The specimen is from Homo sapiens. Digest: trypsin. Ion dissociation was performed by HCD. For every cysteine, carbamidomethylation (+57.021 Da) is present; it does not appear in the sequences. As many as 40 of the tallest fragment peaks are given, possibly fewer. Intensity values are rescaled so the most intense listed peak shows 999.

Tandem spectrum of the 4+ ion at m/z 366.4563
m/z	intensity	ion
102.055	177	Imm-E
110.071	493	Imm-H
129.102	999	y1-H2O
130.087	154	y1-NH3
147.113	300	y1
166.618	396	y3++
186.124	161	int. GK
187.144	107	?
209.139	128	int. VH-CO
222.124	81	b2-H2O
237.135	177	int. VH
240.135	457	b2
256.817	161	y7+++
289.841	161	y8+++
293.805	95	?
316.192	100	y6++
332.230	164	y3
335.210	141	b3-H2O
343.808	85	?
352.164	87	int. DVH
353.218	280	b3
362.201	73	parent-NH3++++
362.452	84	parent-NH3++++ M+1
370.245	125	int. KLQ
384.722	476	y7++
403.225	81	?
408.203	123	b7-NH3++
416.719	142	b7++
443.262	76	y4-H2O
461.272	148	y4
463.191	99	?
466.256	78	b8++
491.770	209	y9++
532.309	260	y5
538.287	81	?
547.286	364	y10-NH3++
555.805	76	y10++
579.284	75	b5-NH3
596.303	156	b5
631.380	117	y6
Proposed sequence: (-17.03)-QKLQDVHVAEGKK
Assignment confidence: 0.99
Modifications: cyclisation to pyroglutamate on the N-terminus
Molecular formula: C64H107N19O20
Calculated mass: 1461.7940 Da
Error: +1.4 ppm
Intensity explained: 93%
Backbone bonds with an ion: 10 of 12
Protein: Myosin light chain kinase, smooth muscle (MYLK, Q15746)
Protein positions: 1102-1114
Neutral mass: 1461.796 Da